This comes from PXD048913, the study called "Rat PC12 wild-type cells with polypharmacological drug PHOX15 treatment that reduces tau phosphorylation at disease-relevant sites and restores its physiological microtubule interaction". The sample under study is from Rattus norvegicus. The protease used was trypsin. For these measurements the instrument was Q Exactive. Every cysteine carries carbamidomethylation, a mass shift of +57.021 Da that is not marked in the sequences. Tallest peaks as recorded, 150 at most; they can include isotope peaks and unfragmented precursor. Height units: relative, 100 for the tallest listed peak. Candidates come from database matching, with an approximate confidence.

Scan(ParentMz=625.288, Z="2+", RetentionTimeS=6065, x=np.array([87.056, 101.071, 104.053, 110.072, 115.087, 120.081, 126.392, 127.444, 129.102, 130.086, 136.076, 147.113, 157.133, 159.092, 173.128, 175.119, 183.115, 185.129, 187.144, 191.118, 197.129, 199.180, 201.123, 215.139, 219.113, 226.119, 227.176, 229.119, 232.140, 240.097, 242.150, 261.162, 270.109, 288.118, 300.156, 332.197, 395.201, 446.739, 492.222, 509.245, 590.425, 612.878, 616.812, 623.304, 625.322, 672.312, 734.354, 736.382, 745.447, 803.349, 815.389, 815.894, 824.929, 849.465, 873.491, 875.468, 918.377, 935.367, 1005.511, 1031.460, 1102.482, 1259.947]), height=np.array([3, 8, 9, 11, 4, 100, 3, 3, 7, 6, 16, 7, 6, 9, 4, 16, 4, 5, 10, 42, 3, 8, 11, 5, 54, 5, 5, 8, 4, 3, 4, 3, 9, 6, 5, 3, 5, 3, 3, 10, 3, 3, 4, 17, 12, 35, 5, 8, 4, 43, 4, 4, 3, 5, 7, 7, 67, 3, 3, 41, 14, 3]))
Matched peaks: 120.081 is F immonium | 918.377 is y7 | 219.113 is b2 | 803.349 is y6 | 191.118 is a2 | 1031.460 is y8 | 672.312 is y5 | 136.076 is Y immonium | 175.119 is y1 | 201.123 is internal LD-CO | 509.245 is y4 | 104.053 is M immonium | 229.119 is internal LD | 157.133 is internal AL-CO | 185.129 is internal AL | 395.201 is y3 | 300.156 is internal ALD | 232.140 is y2 | 492.222 is y4-NH3 | 87.056 is N immonium | 332.197 is b3
Top candidate: FALDMYNYGR [near certain]
Share of listed intensity explained: 67% | Backbone bonds with an ion: 8 of 9 | Species: Rattus norvegicus | Measured neutral mass: 1248.561 Da